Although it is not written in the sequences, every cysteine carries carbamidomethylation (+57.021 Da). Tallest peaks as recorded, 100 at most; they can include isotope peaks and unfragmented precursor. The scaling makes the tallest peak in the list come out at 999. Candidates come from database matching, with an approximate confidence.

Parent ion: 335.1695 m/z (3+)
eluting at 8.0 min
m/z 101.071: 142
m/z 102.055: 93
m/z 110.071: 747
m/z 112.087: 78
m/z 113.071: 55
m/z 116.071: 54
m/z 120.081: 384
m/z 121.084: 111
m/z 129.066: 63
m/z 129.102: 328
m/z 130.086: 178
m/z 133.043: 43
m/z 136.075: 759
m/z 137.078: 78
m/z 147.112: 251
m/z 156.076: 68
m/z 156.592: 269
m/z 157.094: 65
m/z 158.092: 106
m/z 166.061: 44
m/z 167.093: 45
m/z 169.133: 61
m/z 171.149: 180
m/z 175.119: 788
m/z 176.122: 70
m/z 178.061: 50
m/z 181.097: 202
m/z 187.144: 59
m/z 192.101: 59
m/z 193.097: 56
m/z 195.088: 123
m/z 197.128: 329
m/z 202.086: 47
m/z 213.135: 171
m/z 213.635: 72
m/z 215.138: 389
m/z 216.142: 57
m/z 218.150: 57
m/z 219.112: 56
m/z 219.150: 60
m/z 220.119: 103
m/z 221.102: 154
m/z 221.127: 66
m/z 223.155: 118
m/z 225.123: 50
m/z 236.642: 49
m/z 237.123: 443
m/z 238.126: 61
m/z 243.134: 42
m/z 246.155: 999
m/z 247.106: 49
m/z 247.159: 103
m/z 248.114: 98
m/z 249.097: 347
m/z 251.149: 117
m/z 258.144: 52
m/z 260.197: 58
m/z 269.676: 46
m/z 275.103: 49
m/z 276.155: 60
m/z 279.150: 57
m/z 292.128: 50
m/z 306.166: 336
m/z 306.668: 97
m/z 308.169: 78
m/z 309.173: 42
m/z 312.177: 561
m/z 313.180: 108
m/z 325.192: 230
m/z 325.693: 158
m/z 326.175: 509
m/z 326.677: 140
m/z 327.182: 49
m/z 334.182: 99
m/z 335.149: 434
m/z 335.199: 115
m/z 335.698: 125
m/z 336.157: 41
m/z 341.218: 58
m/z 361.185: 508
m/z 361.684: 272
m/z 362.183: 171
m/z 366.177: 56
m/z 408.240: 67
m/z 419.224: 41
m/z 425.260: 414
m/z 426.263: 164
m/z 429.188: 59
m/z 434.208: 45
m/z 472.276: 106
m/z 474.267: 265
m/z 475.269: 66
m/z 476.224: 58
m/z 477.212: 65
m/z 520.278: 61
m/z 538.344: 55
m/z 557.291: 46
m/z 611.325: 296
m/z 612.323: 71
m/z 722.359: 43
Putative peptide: TYQHIDAR [0.99]
Modifications: none
Formula: C43H66N14O14
Theoretical neutral mass: 1002.4883 Da
Backbone bonds with an ion: 5 of 7
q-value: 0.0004
Order not shown by the fragments: T1-Q3
Ion assignments:
101.071	immonium Q
110.071	immonium H
112.087	immonium R-NH3
136.075	immonium Y
137.078	immonium Y iso1
158.092	y1-NH3
175.119	y1
176.122	y1 iso1
181.097	y3++
237.123	a2
238.126	a2 iso1
246.155	y2
247.106	b2-H2O
247.159	y2 iso1
306.166	y5++
306.668	y5++ iso1
361.185	y3
366.177	int. HID
429.188	int. YQH
474.267	y4
475.269	y4 iso1
611.325	y5
612.323	y5 iso1
722.359	y6-NH3

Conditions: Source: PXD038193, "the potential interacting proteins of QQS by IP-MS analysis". In terms of species, the sample is from Arabidopsis thaliana. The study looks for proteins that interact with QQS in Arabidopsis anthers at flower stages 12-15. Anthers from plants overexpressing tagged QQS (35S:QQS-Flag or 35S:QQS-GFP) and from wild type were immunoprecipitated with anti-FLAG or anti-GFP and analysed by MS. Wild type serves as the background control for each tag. Conditions of this sample: material: anthers; time: flower stage 12-15; genotype: wild type; extract: anti-FLAG immunoprecipitation. The digest was prepared with trypsin. Spectra were acquired by HCD fragmentation; the instrument was LTQ.